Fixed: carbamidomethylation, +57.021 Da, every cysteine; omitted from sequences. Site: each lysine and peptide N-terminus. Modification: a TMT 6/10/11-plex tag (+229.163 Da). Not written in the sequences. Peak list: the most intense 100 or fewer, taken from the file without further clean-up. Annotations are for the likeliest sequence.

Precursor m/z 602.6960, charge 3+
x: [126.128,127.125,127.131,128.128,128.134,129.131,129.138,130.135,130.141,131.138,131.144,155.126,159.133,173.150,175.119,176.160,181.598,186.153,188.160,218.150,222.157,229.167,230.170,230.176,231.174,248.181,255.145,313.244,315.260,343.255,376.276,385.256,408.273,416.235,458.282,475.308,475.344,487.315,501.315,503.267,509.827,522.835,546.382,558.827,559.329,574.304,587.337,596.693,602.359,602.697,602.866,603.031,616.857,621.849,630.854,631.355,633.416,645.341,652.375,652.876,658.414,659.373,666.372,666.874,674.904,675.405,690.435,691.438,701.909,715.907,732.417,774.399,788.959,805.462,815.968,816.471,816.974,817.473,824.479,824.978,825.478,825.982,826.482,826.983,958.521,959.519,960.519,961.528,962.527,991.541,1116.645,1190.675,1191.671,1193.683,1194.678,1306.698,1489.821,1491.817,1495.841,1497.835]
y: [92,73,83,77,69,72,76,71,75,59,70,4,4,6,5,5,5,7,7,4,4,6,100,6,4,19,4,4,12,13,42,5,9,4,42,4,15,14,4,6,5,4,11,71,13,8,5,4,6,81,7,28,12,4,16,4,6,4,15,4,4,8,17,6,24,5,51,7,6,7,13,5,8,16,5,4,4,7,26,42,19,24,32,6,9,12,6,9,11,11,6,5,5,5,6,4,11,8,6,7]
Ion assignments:
376.28	y1+ +K
475.34	y2+ +V
546.38	y3+ +A
633.42	y4+ +S
690.44	y5+ +G
805.46	y6+ +D
991.54	y7+ +W
674.90	y8++ +K
732.42	y9++ +D
343.26	b1+ +I
458.28	b2+ +D
408.27	b3++ +K
501.32	b4++ +W
1116.65	b5+ +D
558.83	b5++
587.34	b6++ +G
630.85	b7++ +S
666.37	b8++ +A
715.91	b9++ +V
621.85	b7-H2O++
315.26	a1+
596.69	p-H2O+++
602.70	p+++
659.37	internal DKW
774.40	internal DKWD
230.17	tag ion
126.13	reporter ion
127.13	reporter ion
127.13	reporter ion
128.13	reporter ion
128.13	reporter ion
129.13	reporter ion
129.14	reporter ion
130.14	reporter ion
130.14	reporter ion
131.14	reporter ion
131.14	reporter ion
231.17	tag ion M+1
559.33	b5++ M+1
603.03	p+++ M+1
631.36	b7++ M+1
666.87	b8++ M+1
675.41	y8++ M+1
691.44	y5+ M+1
Peptide matches: {"IDKWDGSAVK": 0.99}
PTMs: only the fixed ones | Chemical formula: C74[13C]12H139N16[15N]3O22 | Share of listed intensity explained: 75% | Backbone bonds with an ion: 9 of 9 | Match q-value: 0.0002

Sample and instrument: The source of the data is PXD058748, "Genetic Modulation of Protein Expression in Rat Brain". The analysed material came from Rattus norvegicus. The digesting enzyme was trypsin. Which instrument and fragmentation? Orbitrap Fusion and HCD.